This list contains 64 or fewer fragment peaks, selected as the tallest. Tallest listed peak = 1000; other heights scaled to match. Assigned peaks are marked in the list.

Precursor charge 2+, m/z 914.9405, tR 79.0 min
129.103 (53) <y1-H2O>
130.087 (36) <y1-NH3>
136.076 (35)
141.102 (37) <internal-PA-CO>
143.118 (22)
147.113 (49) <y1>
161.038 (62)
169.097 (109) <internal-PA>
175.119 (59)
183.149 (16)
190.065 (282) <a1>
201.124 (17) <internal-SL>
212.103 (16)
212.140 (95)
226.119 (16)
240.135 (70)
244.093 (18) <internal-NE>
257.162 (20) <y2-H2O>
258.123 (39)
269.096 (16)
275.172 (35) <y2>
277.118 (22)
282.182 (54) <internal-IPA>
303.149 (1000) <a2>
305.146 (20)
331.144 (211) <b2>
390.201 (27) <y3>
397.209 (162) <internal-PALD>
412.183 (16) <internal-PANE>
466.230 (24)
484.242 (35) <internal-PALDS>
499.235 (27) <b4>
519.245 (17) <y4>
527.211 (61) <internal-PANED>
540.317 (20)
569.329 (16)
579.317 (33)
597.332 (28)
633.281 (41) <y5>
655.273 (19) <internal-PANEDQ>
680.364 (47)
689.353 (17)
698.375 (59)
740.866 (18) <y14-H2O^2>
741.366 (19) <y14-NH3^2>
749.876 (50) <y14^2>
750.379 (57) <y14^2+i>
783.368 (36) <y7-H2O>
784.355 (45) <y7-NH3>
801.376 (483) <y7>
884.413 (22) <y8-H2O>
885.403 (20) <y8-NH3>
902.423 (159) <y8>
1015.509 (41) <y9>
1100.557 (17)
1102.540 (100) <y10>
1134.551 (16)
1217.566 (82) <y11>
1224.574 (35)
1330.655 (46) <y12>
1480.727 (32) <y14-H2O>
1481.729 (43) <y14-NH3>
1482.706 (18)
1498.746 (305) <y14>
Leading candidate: [+57.0215]-C[+57.0215]IPALDSLTPANEDQK
Confidence in the match: 55%

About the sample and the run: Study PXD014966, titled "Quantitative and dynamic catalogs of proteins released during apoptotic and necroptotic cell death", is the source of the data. Biological source: Homo sapiens. Experimental condition: time: 7 h; method: label-free. Protein digestion was performed with trypsin. Fragmentation: HCD.